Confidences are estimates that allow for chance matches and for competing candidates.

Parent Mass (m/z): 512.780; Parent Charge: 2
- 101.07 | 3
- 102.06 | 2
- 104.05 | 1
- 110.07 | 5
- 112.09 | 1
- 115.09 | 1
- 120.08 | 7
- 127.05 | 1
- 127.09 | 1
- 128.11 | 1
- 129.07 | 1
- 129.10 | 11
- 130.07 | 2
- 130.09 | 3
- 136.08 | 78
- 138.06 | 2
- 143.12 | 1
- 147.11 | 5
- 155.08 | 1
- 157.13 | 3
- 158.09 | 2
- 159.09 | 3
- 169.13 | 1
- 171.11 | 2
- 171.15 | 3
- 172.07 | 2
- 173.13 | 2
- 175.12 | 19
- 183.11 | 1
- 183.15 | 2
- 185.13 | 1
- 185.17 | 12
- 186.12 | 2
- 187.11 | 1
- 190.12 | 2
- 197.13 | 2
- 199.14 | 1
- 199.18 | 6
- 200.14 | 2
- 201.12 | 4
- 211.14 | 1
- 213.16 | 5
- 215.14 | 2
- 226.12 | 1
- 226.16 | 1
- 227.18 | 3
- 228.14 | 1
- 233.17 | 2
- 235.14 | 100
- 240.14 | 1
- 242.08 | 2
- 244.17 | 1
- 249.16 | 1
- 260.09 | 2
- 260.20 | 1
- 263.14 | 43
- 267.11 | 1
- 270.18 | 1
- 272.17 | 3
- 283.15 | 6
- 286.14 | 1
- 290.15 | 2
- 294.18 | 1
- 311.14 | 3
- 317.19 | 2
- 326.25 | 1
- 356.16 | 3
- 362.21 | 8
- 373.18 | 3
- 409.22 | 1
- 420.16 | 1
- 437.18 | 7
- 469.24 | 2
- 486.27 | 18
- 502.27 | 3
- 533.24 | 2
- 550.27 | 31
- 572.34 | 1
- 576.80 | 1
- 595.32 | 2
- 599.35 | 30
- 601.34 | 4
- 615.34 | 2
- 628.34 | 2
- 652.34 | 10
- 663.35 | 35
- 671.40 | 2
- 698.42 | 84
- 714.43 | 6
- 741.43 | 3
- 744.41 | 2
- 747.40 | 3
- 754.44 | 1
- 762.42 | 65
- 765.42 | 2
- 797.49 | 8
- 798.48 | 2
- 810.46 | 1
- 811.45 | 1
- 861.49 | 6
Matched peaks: {"104.05": "Imm-M", "112.09": "Imm-R-NH3", "136.08": "Imm-Y", "158.09": "y1-NH3", "171.15": "internal VV-CO", "175.12": "y1", "185.17": "internal VI-CO", "199.14": "internal VV", "199.18": "internal IL-CO", "213.16": "internal VI", "227.18": "internal IL", "235.14": "a2", "263.14": "b2", "290.15": "y2", "326.25": "internal VIL", "362.21": "b3", "373.18": "y3-CH4SO", "420.16": "y3-NH3", "437.18": "y3", "486.27": "y4-CH4SO", "533.24": "y4-NH3", "550.27": "y4", "599.35": "y5-CH4SO", "663.35": "y5", "698.42": "y6-CH4SO", "744.41": "y6-H2O", "762.42": "y6", "797.49": "y7-CH4SO", "861.49": "y7"}
Possible identities:
1) YVVILM(+15.99)DR (0.99)
Mods: oxidation on M6; Elemental formula: C46H77N11O13S; Theoretical neutral mass: 1023.5423 Da; Explained intensity: 78%; Bonds covered: 7 of 7; Observed mass: 1023.545 Da

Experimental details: Metaproteomic survey of the coral holobiont in nine reef-building coral species sampled as apparently healthy colonies or colonies with Stony Coral Tissue Loss Disease (SCTLD), to find molecular traits of disease progression shared across species. The runs here cover six species. The protease here was trypsin. Recorded on Orbitrap Fusion Lumos.